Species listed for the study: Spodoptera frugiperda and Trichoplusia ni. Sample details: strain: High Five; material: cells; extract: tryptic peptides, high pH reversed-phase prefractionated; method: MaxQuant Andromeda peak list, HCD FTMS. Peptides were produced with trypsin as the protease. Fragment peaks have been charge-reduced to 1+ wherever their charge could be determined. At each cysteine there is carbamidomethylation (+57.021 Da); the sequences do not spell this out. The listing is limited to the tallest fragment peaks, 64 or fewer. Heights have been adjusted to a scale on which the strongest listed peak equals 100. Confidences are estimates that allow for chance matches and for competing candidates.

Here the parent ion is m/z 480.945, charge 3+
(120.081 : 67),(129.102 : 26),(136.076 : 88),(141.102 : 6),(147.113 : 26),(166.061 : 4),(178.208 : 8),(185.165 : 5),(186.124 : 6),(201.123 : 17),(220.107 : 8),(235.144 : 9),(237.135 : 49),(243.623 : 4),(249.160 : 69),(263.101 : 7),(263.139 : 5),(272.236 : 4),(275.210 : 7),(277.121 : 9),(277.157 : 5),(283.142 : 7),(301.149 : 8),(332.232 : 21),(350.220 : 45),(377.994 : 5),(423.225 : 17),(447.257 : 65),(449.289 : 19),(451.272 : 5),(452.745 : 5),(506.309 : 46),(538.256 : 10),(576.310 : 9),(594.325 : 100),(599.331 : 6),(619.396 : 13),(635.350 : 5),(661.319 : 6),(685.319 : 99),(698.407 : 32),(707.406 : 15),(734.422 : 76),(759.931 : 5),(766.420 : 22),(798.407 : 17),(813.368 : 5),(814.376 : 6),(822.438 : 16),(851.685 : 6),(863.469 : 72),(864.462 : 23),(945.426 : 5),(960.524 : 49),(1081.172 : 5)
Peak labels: {"147.113": "y1 +K", "275.210": "y2 +K", "332.232": "y3 +G", "447.257": "y4 +N[Deamidated]", "594.325": "y5 +F", "707.406": "y6 +I", "822.438": "y7 +D", "237.135": "b2 +VH", "350.220": "b3 +L", "449.289": "b4 +V", "506.309": "b5 +G", "619.396": "b6 +I", "734.422": "b7 +D", "129.102": "y1-H2O", "186.124": "int(GK)", "263.101": "int(FN[Deamidated])", "301.149": "int(N[Deamidated]GK)", "120.081": "F immonium"}
Peptide call: VHLVGIDIFN[Deamidated]GKK, almost certain, 98%
Modified residues: deamidation on N10 | Elemental formula: C67H109N17O18 | Calculated mass: 1439.8137 Da | Intensity explained: 48% | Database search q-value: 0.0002 | Protein match: Eukaryotic translation initiation factor 5A (eIF-5A, P62925) | Residues: 58-70 | Organism: Spodoptera frugiperda